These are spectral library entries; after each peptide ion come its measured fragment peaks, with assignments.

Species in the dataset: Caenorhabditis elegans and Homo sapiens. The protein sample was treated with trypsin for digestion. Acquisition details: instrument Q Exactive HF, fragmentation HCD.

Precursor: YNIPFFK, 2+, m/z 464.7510
70.066   44 [P immonium]
72.081   27
74.061   20
84.045   6
84.081   18 [K-NH3 immonium]
86.097   76 [L/I immonium]
87.056   4 [N immonium]
100.076   3
101.071   4
102.055   9
110.072   19
120.081   30 [F immonium]
128.082   4
129.066   3
129.103   20 [y1-H2O]
130.087   14 [y1-NH3]
136.076   100 [Y immonium]
146.060   5
147.044   6
147.113   21 [y1]
152.071   4
158.093   4
159.092   4
169.098   5
171.113   4
173.129   13
174.055   8
175.119   11
181.098   4
183.113   4
183.150   4 [int(IP-CO)]
185.092   4
187.108   5
187.145   4
197.129   4
199.108   4
200.139   3
201.123   8
211.145   5 [int(IP)]
213.087   11
215.139   5
217.134   9 [int(PF-CO)]
223.108   7
226.119   3
229.120   4
233.093   13
237.123   11
244.129   4
245.129   18 [int(PF)]
250.119   5 [a2]
261.087   9 [b2-NH3]
265.119   5
278.114   28 [b2]
294.181   22 [y2]
326.173   3
334.142   7
337.187   4
346.177   4
392.198   6 [int(PFF)]
441.252   6 [y3]
516.294   3
538.304   24 [y4]
651.386   5 [y5]
662.349   3
Posterior probability: 98%

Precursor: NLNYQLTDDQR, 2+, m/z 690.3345
101.072   47 [Q immonium]
102.056   33
110.072   38
112.051   16
112.076   11
120.081   80
128.082   12
129.066   29
129.102   46
130.087   38
136.062   37
136.076   46 [Y immonium]
141.102   17
143.118   13
147.113   76
152.058   21
155.118   15
158.093   13 [y1-NH3]
169.133   15
173.128   17
175.119   64 [y1]
180.102   11
183.113   36
185.092   15
187.107   17
187.144   16
197.128   19
200.140   100 [a2]
201.123   88
211.108   15 [b2-NH3]
213.087   11
214.155   13
215.139   19
216.098   13
228.134   71 [b2]
229.118   19
231.098   12
240.134   12
242.150   15
244.093   18
246.156   17
249.097   11
250.119   11
258.108   13
260.196   18
272.125   23
286.151   14 [y2-NH3]
303.177   79 [y2]
312.048   16
329.191   13
342.177   17 [b3]
343.163   12
359.167   12
406.175   11 [int(NYQ)]
418.206   20 [y3]
634.279   37 [y5]
747.365   41 [y6]
772.358   18
858.398   15 [y7-NH3]
863.405   11
875.429   21 [y7]
907.473   17
1038.485   36 [y8]
1152.528   32 [y9]
Posterior probability: 99%

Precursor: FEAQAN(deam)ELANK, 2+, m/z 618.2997
86.097   49 [L/I immonium]
87.056   8 [N immonium]
101.071   14 [Q immonium]
102.055   36 [E immonium]
104.053   9
110.072   57
112.087   7
120.081   100 [F immonium]
128.071   9
129.103   58 [y1-H2O]
130.086   19 [y1-NH3]
133.044   8
136.063   7
136.076   36
147.113   47 [y1]
150.059   13
152.056   8
155.081   9
173.129   8
175.119   41
183.076   9 [int(EA-H2O)]
183.150   10
186.091   15
187.144   10
199.181   15
200.103   14 [int(AQ)]
201.086   8 [int(EA)]
201.124   28
207.113   8
211.144   12
213.087   8
217.082   14 [int(N(deam)E-CO)]
218.150   18
226.119   13
229.118   11
232.110   11
239.115   10
245.077   20 [int(N(deam)E)]
249.124   67 [a2]
260.108   7
261.156   18 [y2]
267.108   14
274.189   29
277.119   49 [b2]
302.700   7
332.193   16 [y3]
348.155   12 [b3]
360.201   13
371.176   15
372.177   22
439.707   14
445.279   18 [y4]
552.293   8
554.298   16
574.310   11
689.346   18 [y6]
713.357   11
760.387   17 [y7]
814.402   19
842.395   9
871.417   12 [y8-NH3]
878.403   10
957.426   18 [b9-H2O]
959.479   15 [y9]
Posterior probability: 98%

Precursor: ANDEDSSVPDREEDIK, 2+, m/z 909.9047
126.055   11
129.103   39 [y1-H2O]
130.087   31 [y1-NH3]
136.076   12
138.055   11
141.066   7
144.066   8
147.113   70 [y1]
158.092   6 [a2]
168.066   6
169.061   6 [b2-NH3]
175.119   13
186.088   22 [b2]
201.124   6
204.087   11
210.061   15
218.150   14
230.077   11 [int(ND)]
242.186   9 [y2-H2O]
245.078   11 [int(DE)]
260.197   100 [y2]
283.143   7
301.114   27 [b3]
311.138   8
332.192   14
360.104   7 [int(DED)]
395.116   7
404.251   10
495.257   9
509.020   6
528.155   11 [b5-NH3]
530.223   8 [int(DREE)]
545.188   10 [b5]
637.817   14 [y11++]
683.227   6
684.214   7
701.238   7 [b7-H2O]
742.302   35 [int(PDREED)]
759.850   7 [y13++]
760.339   9
789.408   18 [y6]
789.659   6
805.388   7
817.365   13 [y14++]
841.363   8
873.392   6
874.387   7 [y15++]
892.414   8
901.393   12 [parent-NH3++]
983.476   6 [y8-H2O]
984.479   8 [y8-NH3]
1001.489   81 [y8]
1015.427   12
1100.556   14 [y9]
1128.494   7
1130.457   8
1187.582   20 [y10]
1259.508   11
1274.613   18 [y11]
1374.531   8
1389.641   18 [y12]
1518.673   7 [y13]
1559.612   61 [b14]
1672.647   8
Posterior probability: 99%